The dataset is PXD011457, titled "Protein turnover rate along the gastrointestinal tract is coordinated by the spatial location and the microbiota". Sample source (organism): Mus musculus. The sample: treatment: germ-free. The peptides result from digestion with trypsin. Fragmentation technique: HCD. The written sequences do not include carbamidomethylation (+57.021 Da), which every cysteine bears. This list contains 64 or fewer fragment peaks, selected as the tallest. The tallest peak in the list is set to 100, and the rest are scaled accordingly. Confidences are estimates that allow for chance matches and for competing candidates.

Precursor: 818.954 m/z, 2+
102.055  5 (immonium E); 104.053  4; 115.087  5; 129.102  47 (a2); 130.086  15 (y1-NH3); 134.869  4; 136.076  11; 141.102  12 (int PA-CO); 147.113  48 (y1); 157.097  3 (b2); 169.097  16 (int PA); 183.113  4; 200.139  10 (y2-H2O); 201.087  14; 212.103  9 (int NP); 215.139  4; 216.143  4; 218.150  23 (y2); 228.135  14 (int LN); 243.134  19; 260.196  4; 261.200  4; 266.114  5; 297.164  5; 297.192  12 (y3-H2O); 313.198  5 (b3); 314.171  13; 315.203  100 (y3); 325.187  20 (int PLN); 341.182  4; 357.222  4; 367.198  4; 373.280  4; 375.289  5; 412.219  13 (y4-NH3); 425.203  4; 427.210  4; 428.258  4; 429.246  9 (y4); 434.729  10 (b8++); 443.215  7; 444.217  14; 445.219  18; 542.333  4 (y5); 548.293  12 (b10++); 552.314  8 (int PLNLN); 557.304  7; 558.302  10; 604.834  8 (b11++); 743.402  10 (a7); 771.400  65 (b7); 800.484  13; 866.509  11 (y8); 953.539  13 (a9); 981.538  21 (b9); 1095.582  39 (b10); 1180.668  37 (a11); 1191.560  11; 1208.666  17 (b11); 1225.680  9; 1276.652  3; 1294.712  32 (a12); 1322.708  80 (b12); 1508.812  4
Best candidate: GVREVTEPLNLNPAK - almost certain, 99%
Chemical formula: C71H121N21O23
Monoisotopic mass: 1635.8944 Da
Explained intensity: 76%
Cleavages seen: 10 of 14
From protein: N-acylneuraminate cytidylyltransferase (Cmas, Q99KK2)
Location: 184-198
Organism: Mus musculus
Neutral mass: 1635.893 Da